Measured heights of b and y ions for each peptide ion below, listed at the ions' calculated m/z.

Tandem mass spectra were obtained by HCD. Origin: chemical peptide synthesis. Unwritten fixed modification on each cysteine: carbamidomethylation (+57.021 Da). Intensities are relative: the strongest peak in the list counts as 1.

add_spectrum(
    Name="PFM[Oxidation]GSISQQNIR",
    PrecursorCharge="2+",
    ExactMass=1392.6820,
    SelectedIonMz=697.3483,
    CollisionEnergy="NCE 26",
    mz=[175.119,245.128,288.203,392.164,402.246,449.185,501.770,530.305,536.217,575.288,648.822,649.301,658.363,736.333,745.395,858.479,864.392,945.511,992.451,1002.533,1106.494,1149.568,1219.578,1296.636],
    RelativeIntensity=[0.17,0.55,0.06,0.63,0.14,0.12,0.01,0.19,0.17,0.36,0.43,0.29,0.24,0.05,1.00,0.38,0.04,0.21,0.03,0.94,0.03,0.56,0.04,0.09],
    ion=["y(1)","b(2)","y(2)","b(3)","y(3)","b(4)","y(9)^2","y(4)","b(5)","y(10)^2","y(11)^2","b(6)","y(5)","b(7)","y(6)","y(7)","b(8)","y(8)","b(9)","y(9)","b(10)","y(10)","b(11)","y(11)"]
)

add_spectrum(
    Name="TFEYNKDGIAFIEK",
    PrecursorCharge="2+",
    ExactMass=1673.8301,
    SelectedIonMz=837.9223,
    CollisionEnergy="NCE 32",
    mz=[147.113,249.123,276.155,378.166,389.229,389.239,536.308,567.811,607.345,777.451,892.477,1139.537],
    RelativeIntensity=[0.98,0.84,1.00,0.69,0.52,0.52,0.50,0.35,0.39,0.39,0.38,0.65],
    ion=["y(1)","b(2)","y(2)","b(3)","y(7)^2","y(3)","y(4)","y(10)^2","y(5)","y(7)","y(8)","b(10)"]
)

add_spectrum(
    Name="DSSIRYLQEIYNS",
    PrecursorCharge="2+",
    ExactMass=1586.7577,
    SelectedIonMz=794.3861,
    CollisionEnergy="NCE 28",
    mz=[106.050,203.066,220.093,290.098,383.156,403.182,418.219,482.248,496.240,546.770,559.283,603.312,625.283,684.843,722.347,741.865,753.341,835.431,963.489,1092.532,1185.590,1205.616,1368.679,1385.706],
    RelativeIntensity=[0.02,0.41,0.46,0.02,0.30,0.01,0.01,0.16,0.04,0.62,0.10,0.10,0.02,0.04,0.06,0.01,0.02,0.25,0.31,0.94,0.02,1.00,0.42,0.01],
    ion=["y(1)","b(2)","y(2)","b(3)","y(3)","b(4)","b(7)^2","b(8)^2","y(4)","b(9)^2","b(5)","b(10)^2","y(5)","b(11)^2","b(6)","b(12)^2","y(6)","b(7)","b(8)","b(9)","y(9)","b(10)","b(11)","y(11)"]
)

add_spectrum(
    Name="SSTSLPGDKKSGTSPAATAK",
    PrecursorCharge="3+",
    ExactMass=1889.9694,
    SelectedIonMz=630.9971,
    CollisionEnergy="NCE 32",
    mz=[147.113,175.071,218.150,276.119,279.666,319.198,363.151,476.235,558.325,573.828,630.309,645.357,659.852,708.378,745.336,746.404,764.920,803.426,808.436,858.960,890.458,902.476,1018.553],
    RelativeIntensity=[0.04,0.05,0.02,0.01,0.01,0.02,0.04,0.02,0.05,0.06,0.02,0.02,0.04,1.00,0.01,0.01,0.08,0.03,0.16,0.09,0.09,0.02,0.03],
    ion=["y(1)","b(2)","y(2)","b(3)","y(6)^2","y(3)","b(4)","b(5)","y(6)","y(12)^2","b(7)","y(7)","y(14)^2","y(15)^2","b(8)","y(8)","y(16)^2","y(9)","y(17)^2","y(18)^2","y(10)","y(19)^2","y(11)"]
)

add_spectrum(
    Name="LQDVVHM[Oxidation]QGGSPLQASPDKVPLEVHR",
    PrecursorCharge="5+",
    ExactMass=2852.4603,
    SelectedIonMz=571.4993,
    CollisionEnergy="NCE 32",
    mz=[175.119,206.127,242.150,312.178,357.177,375.716,397.228,411.246,426.238,456.245,484.237,489.298,512.748,540.289,541.258,546.812,555.314,562.649,584.774,595.338,633.301,638.854,653.373,674.373,689.843,721.372,738.402,750.426,753.872,767.059,794.944,839.408,843.470,849.494,944.008,977.589,1024.488,1092.616,1168.542,1189.669],
    RelativeIntensity=[0.07,0.01,0.18,0.05,0.05,0.13,0.08,0.11,0.04,0.02,0.01,0.04,0.03,0.13,0.05,0.02,0.01,0.01,0.33,0.28,0.05,0.19,0.07,0.20,0.05,0.03,0.14,1.00,0.01,0.01,0.02,0.01,0.03,0.16,0.01,0.04,0.01,0.02,0.08,0.05],
    ion=["y(1)","y(3)^2","b(2)","y(2)","b(3)","y(6)^2","y(10)^3","y(3)","y(11)^3","b(4)","b(8)^2","y(8)^2","b(9)^2","y(4)","b(10)^2","y(9)^2","b(5)","y(15)^3","b(11)^2","y(10)^2","b(12)^2","y(11)^2","y(5)","y(12)^2","b(13)^2","y(20)^3","y(13)^2","y(6)","b(14)^2","y(21)^3","y(14)^2","b(7)","y(15)^2","y(7)","y(18)^2","y(8)","b(9)","y(9)","b(11)","y(10)"]
)

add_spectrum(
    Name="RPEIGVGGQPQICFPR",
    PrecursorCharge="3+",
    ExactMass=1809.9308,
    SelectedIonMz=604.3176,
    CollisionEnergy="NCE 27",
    mz=[175.119,254.161,272.172,277.158,290.139,326.692,346.681,355.203,383.204,383.714,410.710,419.240,447.743,459.237,496.288,523.266,551.777,553.309,560.299,579.271,616.841,652.378,692.355,696.856,709.399,766.421,770.390,779.396,820.413,894.479,917.466,1045.525,1102.546,1119.591,1159.568],
    RelativeIntensity=[0.02,0.03,0.08,0.01,0.01,0.02,0.01,0.08,0.01,0.05,0.01,0.07,0.05,1.00,0.03,0.01,0.02,0.11,0.03,0.26,0.02,0.32,0.25,0.01,0.14,0.16,0.01,0.01,0.08,0.60,0.63,0.01,0.01,0.02,0.01],
    ion=["y(1)","b(2)","y(2)","b(5)^2","y(4)^2","b(6)^2","y(5)^2","b(7)^2","b(3)","b(8)^2","y(6)^2","y(3)","b(9)^2","y(7)^2","b(4)","y(8)^2","y(9)^2","b(5)","b(11)^2","y(4)","b(12)^2","b(6)","y(5)","b(13)^2","b(7)","b(8)","b(14)^2","y(14)^2","y(6)","b(9)","y(7)","y(8)","y(9)","b(11)","y(10)"]
)

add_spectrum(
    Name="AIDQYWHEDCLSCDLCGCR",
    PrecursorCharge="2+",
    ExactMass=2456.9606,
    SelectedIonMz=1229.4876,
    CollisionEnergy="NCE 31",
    mz=[175.119,185.128,300.155,335.150,392.171,428.214,552.202,591.277,665.286,716.304,777.357,780.313,841.313,914.416,934.353,940.343,1015.884,1027.375,1043.458,1062.416,1079.914,1137.427,1140.459,1158.485,1300.490,1318.516,1415.517,1431.600,1518.632,1544.560,1681.619,1793.689,1867.698,1906.773],
    RelativeIntensity=[0.17,0.23,0.16,0.07,0.23,0.34,0.31,0.42,1.00,0.03,0.23,0.22,0.73,0.34,0.45,0.24,0.19,0.64,0.27,0.06,0.17,0.23,0.22,0.23,0.58,0.10,0.66,0.11,0.03,0.86,0.82,0.12,0.25,0.03],
    ion=["y(1)","b(2)","b(3)","y(2)","y(3)","b(4)","y(4)","b(5)","y(5)","b(11)^2","b(6)","y(6)","y(13)^2","b(7)","y(14)^2","y(7)","y(15)^2","y(8)","b(8)","b(17)^2","y(16)^2","y(17)^2","y(9)","b(9)","y(10)","b(10)","y(11)","b(11)","b(12)","y(12)","y(13)","b(14)","y(14)","b(15)"]
)

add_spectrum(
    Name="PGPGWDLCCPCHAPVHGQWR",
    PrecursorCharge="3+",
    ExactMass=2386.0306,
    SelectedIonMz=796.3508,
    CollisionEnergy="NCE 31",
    mz=[155.081,175.119,309.156,495.235,544.281,546.278,610.262,672.823,683.337,719.279,754.797,782.406,832.853,879.458,889.395,946.909,950.495,1039.948,1043.407,1068.459,1145.496],
    RelativeIntensity=[0.24,0.17,0.06,0.06,0.07,0.09,0.08,0.23,0.22,0.09,0.06,0.08,0.09,1.00,0.09,0.35,0.18,0.10,0.08,0.19,0.08],
    ion=["b(2)","y(1)","b(4)","b(5)","y(9)^2","y(4)","b(6)","y(11)^2","y(5)","b(12)^2","b(13)^2","y(6)","y(13)^2","y(7)","y(14)^2","y(15)^2","y(8)","y(16)^2","b(9)","y(17)^2","y(19)^2"]
)

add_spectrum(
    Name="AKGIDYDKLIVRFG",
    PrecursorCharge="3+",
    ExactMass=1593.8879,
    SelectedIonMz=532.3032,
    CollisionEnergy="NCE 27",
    mz=[200.139,223.108,257.161,296.184,352.726,370.245,379.209,416.774,446.232,474.287,478.277,485.272,502.774,555.819,559.316,591.361,608.850,613.332,648.335,669.874,686.901,698.385,704.445,762.433,763.362,832.540,891.457,947.567,1004.541,1110.631,1225.658],
    RelativeIntensity=[0.12,0.01,0.01,0.01,0.03,0.02,0.04,0.06,0.01,0.02,0.19,0.05,0.06,0.11,0.03,0.27,0.01,0.09,0.01,0.04,0.01,1.00,0.16,0.03,0.06,0.02,0.04,0.01,0.01,0.01,0.01],
    ion=["b(2)","y(2)","b(3)","y(5)^2","y(6)^2","b(4)","y(3)","y(7)^2","b(8)^2","y(8)^2","y(4)","b(5)","b(9)^2","y(9)^2","b(10)^2","y(5)","b(11)^2","y(10)^2","b(6)","y(11)^2","b(12)^2","y(12)^2","y(6)","y(13)^2","b(7)","y(7)","b(8)","y(8)","b(9)","y(9)","y(10)"]
)

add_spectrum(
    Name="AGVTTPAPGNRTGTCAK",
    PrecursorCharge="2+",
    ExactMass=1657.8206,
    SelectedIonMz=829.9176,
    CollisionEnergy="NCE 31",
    mz=[147.113,228.134,329.182,378.181,430.230,531.261,598.320,615.306,665.830,716.354,1061.516,1132.553,1229.606,1330.653],
    RelativeIntensity=[0.03,0.05,0.06,0.05,0.13,0.19,0.04,0.59,0.21,0.17,0.48,0.11,1.00,0.04],
    ion=["y(1)","b(3)","b(4)","y(3)","b(5)","y(10)^2","b(7)","y(12)^2","y(13)^2","y(14)^2","y(10)","y(11)","y(12)","y(13)"]
)

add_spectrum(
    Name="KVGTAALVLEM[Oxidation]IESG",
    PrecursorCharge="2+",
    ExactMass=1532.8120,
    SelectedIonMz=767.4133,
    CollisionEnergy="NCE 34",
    mz=[163.071,228.171,285.192,292.114,321.203,370.737,386.240,405.198,427.279,457.277,491.800,528.314,552.233,565.318,641.398,740.466,853.551,982.593,1129.629,1242.713,1371.755],
    RelativeIntensity=[0.29,0.05,0.03,0.10,0.02,0.12,0.09,0.05,0.13,0.09,0.18,0.22,0.04,0.18,0.53,1.00,0.54,0.58,0.49,0.08,0.02],
    ion=["y(2)","b(2)","b(3)","y(3)","b(7)^2","b(8)^2","b(4)","y(4)","b(9)^2","b(5)","b(10)^2","b(6)","y(5)","b(11)^2","b(7)","b(8)","b(9)","b(10)","b(11)","b(12)","b(13)"]
)

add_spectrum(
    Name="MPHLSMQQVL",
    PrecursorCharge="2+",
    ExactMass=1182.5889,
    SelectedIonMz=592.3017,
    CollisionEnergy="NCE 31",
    mz=[132.102,231.170,366.159,413.191,477.220,479.243,566.276,697.316,825.375,953.433],
    RelativeIntensity=[0.25,0.25,0.13,0.38,0.19,0.16,0.21,0.36,0.65,1.00],
    ion=["y(1)","y(2)","b(3)","b(7)^2","b(8)^2","b(4)","b(5)","b(6)","b(7)","b(8)"]
)

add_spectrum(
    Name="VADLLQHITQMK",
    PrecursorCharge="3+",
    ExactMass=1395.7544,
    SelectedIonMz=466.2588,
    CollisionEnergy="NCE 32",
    mz=[147.113,171.113,278.153,286.140,379.205,399.224,406.212,443.234,499.776,507.260,556.318,613.832,620.344,649.350,757.403,777.425,885.461,998.545,1111.629],
    RelativeIntensity=[0.37,0.43,0.42,0.16,0.42,0.02,0.13,0.07,0.36,0.79,0.33,0.42,0.47,0.47,1.00,0.03,0.41,0.23,0.03],
    ion=["y(1)","b(2)","y(2)","b(3)","y(6)^2","b(4)","y(3)","y(7)^2","y(8)^2","y(4)","y(9)^2","y(10)^2","y(5)","y(11)^2","y(6)","b(7)","y(7)","y(8)","y(9)"]
)